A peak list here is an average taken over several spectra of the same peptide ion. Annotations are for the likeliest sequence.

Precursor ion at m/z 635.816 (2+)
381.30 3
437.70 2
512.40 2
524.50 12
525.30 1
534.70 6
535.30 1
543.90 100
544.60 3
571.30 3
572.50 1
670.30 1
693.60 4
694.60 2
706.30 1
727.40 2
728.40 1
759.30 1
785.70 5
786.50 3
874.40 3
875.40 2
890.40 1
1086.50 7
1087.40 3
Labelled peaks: 381.30 y3+ +PHK; 727.40 y7+; 874.40 y8+ +F; 1086.50 y10+ +PD; 543.90 y10++; 890.40 b9+; 534.70 y10-H2O++; 728.40 y7+ 13C; 875.40 y8+ 13C; 1087.40 y10+ 13C
Ranked matches:
1. AIPDFGSAMPHK - 0.99
Mods: none | Formula: C57H87N15O16S | Matched intensity: 75% | Bond coverage: 4 of 11 | From protein: Putrescine export system ATP-binding protein SapD (sapD, P0AAH4) | Species: Escherichia coli

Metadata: This one is from Escherichia coli. Method used for fragmentation: CID. The fragment scans are low resolution (about ±0.5 m/z).